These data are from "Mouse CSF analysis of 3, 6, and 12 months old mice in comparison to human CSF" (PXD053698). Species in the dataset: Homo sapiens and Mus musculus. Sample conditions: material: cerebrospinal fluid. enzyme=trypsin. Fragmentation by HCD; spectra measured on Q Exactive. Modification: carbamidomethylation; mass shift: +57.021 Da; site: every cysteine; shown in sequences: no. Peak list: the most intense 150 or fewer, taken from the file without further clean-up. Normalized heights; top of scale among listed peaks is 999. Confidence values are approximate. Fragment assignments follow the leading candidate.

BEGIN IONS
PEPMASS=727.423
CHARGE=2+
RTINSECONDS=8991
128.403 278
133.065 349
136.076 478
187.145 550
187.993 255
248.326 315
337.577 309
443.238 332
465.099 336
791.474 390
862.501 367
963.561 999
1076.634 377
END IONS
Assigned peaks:
m/z 791.474: y7
m/z 862.501: y8
m/z 963.561: y9
m/z 1076.634: y10
m/z 187.145: a2
m/z 136.076: Imm-Y
Peptide call: TLYLTAFSVIGIR
Posterior probability: 90%
PTMs: none; Molecular formula: C69H112N16O18; Share of listed intensity explained: 59%; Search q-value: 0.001; Protein match: Complement C5 (C5, P06684); Neutral mass: 1452.831 Da